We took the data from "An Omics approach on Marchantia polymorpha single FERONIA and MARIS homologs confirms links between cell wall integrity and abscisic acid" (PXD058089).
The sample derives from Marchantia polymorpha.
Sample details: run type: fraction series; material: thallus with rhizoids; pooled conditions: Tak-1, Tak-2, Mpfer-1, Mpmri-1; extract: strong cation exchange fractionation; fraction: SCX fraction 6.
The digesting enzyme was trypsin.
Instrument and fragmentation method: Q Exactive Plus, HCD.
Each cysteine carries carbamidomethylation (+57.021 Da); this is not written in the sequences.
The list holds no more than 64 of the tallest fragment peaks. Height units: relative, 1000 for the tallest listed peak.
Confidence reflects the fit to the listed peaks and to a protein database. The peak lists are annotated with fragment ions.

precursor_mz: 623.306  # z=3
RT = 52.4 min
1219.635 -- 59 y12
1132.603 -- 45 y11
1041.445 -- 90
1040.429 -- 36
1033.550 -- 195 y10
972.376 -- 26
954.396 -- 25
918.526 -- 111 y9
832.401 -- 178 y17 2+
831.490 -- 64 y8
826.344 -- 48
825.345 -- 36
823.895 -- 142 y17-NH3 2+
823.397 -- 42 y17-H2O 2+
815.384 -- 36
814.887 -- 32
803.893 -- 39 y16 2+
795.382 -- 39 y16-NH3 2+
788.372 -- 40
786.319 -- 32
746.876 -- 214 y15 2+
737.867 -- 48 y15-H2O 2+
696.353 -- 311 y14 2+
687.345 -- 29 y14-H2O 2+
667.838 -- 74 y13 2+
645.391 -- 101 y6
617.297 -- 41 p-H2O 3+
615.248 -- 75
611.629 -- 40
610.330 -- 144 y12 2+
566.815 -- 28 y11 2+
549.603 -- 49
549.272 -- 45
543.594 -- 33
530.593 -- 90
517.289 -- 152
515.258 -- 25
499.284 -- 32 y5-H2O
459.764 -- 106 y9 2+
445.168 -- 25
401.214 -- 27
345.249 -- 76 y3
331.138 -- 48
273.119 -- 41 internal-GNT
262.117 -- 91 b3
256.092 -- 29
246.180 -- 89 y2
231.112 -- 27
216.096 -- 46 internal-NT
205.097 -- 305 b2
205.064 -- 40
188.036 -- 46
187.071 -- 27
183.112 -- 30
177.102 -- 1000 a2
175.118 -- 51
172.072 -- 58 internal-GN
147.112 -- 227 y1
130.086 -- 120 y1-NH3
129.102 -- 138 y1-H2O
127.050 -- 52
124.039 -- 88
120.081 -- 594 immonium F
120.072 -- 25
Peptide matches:
1. GFGNTGDSVDSSVKGDVVK - 99%
Matched intensity: 77%
Backbone bonds with an ion: 14 of 18
Organism: Marchantia polymorpha